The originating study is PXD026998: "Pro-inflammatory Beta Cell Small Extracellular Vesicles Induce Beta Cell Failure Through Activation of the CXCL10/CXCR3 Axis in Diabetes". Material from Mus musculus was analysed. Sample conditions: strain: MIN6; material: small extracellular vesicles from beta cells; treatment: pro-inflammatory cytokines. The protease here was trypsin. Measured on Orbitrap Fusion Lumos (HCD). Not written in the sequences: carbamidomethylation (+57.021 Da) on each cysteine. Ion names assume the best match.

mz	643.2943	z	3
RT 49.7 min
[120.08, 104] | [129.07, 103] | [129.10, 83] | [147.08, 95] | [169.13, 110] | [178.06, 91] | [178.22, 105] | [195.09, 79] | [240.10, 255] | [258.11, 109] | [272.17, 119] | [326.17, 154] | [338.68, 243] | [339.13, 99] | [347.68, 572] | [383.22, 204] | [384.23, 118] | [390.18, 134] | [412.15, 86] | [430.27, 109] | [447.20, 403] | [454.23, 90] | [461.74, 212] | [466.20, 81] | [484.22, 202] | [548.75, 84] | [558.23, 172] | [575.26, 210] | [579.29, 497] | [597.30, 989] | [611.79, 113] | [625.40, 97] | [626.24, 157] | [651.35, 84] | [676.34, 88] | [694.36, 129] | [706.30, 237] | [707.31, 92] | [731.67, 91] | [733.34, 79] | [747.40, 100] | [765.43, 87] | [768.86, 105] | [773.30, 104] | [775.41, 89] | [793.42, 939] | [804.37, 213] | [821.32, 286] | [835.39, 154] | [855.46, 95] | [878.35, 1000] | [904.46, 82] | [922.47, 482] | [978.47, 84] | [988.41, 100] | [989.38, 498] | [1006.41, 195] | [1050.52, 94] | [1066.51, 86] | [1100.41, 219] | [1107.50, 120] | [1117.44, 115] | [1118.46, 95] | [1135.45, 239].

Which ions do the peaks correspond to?
imm. F = 120.08; int. GH = 195.09; int. EQ-H2O = 240.10; int. EQ = 258.11; int. PVE = 326.17; b(7)-H2O^2 = 338.68; b(7)^2 = 347.68; y(3) = 390.18; y(4) = 447.20; int. PVEQ = 454.23; b(9)^2 = 461.74; b(5)-H2O = 466.20; b(5) = 484.22; y(5)-NH3 = 558.23; y(5) = 575.26; b(6)-H2O = 579.29; b(6) = 597.30; b(12)^2 = 611.79; b(7)-H2O = 676.34; b(7) = 694.36; y(6) = 706.30; a(8) = 765.43; b(8)-H2O = 775.41; b(8) = 793.42; y(7) = 821.32; y(8) = 878.35; b(9)-H2O = 904.46; b(9) = 922.47; y(9)-H2O = 988.41; y(9)-NH3 = 989.38; y(9) = 1006.41; b(10) = 1050.52; y(10)-H2O = 1117.44; y(10) = 1135.45

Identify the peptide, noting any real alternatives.
SGTHTLPVEQGDMQGHFS
Match confidence: 99%

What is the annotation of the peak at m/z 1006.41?
Ion: y(9). m/z: 1006.41. Corresponds to the last 9 residues (QGDMQGHFS), charge 1+.

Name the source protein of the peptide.
Alpha-2-macroglobulin (A2M, Q7SIH1, Bos taurus), residues 508 to 525.

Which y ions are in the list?
y3, y4, y5, y6, y7, y8, y9 and y10.

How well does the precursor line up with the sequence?
Expected m/z 643.2916; deviation +4.2 ppm.